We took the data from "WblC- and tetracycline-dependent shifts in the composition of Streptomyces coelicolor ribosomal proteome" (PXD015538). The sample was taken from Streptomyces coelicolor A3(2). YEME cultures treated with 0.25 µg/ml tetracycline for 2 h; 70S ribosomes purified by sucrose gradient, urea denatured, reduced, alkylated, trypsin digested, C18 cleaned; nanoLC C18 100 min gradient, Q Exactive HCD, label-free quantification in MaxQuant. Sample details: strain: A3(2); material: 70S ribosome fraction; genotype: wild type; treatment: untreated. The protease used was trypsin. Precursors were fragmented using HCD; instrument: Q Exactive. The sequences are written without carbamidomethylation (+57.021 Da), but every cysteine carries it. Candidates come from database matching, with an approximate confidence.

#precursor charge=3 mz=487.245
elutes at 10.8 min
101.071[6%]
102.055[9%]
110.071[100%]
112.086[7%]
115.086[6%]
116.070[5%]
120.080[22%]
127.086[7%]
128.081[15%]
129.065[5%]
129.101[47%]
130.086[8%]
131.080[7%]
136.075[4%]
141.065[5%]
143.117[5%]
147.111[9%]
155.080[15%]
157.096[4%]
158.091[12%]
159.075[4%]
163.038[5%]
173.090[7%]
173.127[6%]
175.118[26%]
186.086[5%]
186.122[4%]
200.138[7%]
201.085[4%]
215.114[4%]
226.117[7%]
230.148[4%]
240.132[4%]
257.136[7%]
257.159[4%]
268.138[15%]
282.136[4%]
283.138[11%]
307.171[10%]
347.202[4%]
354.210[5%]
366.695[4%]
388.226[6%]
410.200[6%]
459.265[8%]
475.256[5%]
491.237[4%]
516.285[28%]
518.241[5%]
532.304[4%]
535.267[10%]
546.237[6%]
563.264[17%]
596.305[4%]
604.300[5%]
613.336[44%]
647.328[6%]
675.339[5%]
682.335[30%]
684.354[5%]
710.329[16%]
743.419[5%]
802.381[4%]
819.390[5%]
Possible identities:
1) [-17.0265]-QRGTHFHPGAGVGR (99%)
Chemical formula: C63H94N24O17; Monoisotopic mass: 1458.7229 Da; Explained intensity: 73%; Backbone bonds with an ion: 8 of 13
Fragment annotation:
- 101.07: Imm-Q
- 110.07: Imm-H
- 112.09: Imm-R-NH3
- 120.08: Imm-F
- 127.09: internal PG-CO
- 129.07: internal GA
- 129.10: internal GV-CO
- 131.08: internal GT-CO
- 141.07: internal GT-H2O
- 155.08: internal PG
- 157.10: internal GV
- 158.09: y1-NH3
- 159.08: internal GT
- 175.12: y1
- 186.09: internal GAG
- 215.11: y2-NH3
- 226.12: internal PGA
- 268.14: b2
- 282.14: b5^2
- 283.14: internal PGAG
- 307.17: y7^2
- 388.23: y4
- 459.27: y5
- 516.29: y6
- 535.27: a5
- 546.24: b5-NH3
- 563.26: b5
- 596.31: y7-NH3
- 613.34: y7
- 682.34: a6
- 710.33: b6